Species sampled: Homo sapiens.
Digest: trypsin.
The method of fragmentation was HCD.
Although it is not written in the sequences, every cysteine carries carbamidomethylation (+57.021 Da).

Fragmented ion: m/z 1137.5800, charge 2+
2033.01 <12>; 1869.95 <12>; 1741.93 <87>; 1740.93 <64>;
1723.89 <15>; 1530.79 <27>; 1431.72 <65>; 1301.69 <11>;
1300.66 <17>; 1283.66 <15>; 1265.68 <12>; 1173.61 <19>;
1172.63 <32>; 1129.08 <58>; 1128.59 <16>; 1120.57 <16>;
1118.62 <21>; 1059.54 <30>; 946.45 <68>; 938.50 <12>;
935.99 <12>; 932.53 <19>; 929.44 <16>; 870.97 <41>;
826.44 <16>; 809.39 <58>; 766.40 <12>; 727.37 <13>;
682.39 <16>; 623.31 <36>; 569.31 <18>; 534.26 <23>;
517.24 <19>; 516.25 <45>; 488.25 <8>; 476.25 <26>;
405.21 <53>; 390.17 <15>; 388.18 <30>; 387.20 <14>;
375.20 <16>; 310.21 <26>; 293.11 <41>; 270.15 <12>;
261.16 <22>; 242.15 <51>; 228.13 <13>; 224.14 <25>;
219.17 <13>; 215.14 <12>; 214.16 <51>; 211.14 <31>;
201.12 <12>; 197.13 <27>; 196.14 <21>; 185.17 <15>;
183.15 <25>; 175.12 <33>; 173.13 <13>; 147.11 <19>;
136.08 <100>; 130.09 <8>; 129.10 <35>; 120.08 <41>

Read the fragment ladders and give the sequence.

The precursor m/z of 1137.5800 at charge 2+ translates to a neutral mass of 2273.145 Da.

y ladder from the C-terminus, baseline water + proton = 19.018:
y1 147.11: +128.09 = K
y2 261.16: +114.05 = N
y3 375.20: +114.04 = N
y4 476.25: +101.05 = T
y5 623.31: +147.06 = F
y6 809.39: +186.08 = W
y7 946.45: +137.06 = H
y8 1059.54: +113.09 = L/I
y9 1172.63: +113.09 = L/I
y11 1431.72: +259.09 = possibly C(+57.02) + V, or M + Q (order not shown)
y12 1530.79: +99.07 = V
y14 1740.93: +210.14 = possibly L/I + P (order not shown)
y15 1869.95: +129.02 = E
y16 2033.01: +163.06 = Y
From the last y ion to the whole peptide (MH+): 241.14 = possibly L/I + Q (order not shown)

Series: b; read from: N-terminus; start: a proton (1.007):
b2 242.15: +241.14 = possibly L/I + Q (order not shown)
b3 405.21: +163.06 = Y
b4 534.26: +129.05 = E

Partial sequence: <gap 241.14>YE<gap 210.14>V<gap 259.09>LLHWFTNNK. L = Leu or Ile.

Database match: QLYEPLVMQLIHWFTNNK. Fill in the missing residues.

241.14: QL, 241.143 by calculation
210.14: PL, 210.137 by calculation
259.09: MQ, 259.099 by calculation
The peptide's calculated mass is 2273.167 Da.

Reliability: 90%
Annotated peaks:
mz,ion
120.08,imm(F)
129.10,y1-H2O
130.09,y1-NH3
136.08,imm(Y)
147.11,y1
183.15,internal PL-CO
211.14,internal PL
214.16,a2
224.14,b2-H2O
242.15,b2
261.16,y2
293.11,internal YE
310.21,internal PLV
375.20,y3
387.20,b3-H2O
388.18,b3-NH3
390.17,internal YEP
405.21,b3
476.25,y4
516.25,b4-H2O
534.26,b4
569.31,internal PLVMQ
623.31,y5
682.39,internal PLVMQL
727.37,b6-NH3
809.39,y6
826.44,b13²⁺
870.97,y14²⁺
946.45,y7
1059.54,y8
1128.59,precursor-H2O²⁺
1129.08,precursor-NH3²⁺
1172.63,y9
1283.66,y10-NH3
1431.72,y11
1530.79,y12
1723.89,y14-NH3
1740.93,y14
1741.93,y14 iso1
1869.95,y15
2033.01,y16